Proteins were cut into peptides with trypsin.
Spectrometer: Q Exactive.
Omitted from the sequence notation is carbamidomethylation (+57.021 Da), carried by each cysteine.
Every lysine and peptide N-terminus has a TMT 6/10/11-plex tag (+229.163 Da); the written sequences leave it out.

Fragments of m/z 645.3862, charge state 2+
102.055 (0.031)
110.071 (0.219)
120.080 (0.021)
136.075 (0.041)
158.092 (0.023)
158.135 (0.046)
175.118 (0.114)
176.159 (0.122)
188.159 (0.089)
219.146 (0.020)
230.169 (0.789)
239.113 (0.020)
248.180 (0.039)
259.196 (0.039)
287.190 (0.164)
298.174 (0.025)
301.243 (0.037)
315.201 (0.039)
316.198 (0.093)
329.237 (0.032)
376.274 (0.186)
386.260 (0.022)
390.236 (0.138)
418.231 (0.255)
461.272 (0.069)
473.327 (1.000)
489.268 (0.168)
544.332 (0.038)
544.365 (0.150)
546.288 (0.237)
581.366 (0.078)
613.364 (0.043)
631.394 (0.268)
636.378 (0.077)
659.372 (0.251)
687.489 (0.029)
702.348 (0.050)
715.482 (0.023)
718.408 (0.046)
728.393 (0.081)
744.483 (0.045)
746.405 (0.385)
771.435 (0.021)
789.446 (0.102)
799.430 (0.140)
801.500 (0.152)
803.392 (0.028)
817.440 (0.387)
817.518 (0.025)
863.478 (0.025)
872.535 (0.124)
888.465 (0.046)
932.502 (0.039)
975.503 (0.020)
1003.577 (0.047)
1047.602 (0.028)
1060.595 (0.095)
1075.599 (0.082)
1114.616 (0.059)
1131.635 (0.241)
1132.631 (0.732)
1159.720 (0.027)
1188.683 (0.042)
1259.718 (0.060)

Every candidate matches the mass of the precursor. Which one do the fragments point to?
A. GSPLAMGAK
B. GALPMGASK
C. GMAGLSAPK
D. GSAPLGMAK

C; GMAGLSAPK. Count the b and y ions that match: 3 for A, 3 for B, 16 for C and 3 for D.

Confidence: very high
Assignments: 473.327 (y2) | 230.169 (tag ion) | 817.440 (b7) | 746.405 (b6) | 631.394 (y4) | 418.231 (b2) | 659.372 (b5) | 546.288 (b4) | 376.274 (y1) | 489.268 (b3) | 287.190 (b1) | 801.500 (y6) | 544.365 (y3) | 799.430 (b7-H2O) | 390.236 (a2) | 872.535 (y7) | 789.446 (a7) | 316.198 (y4^2) | 728.393 (b6-H2O) | 636.378 (p-H2O^2) | 461.272 (a3) | 1003.577 (y8) | 718.408 (a6) | 744.483 (y5) | 259.196 (a1)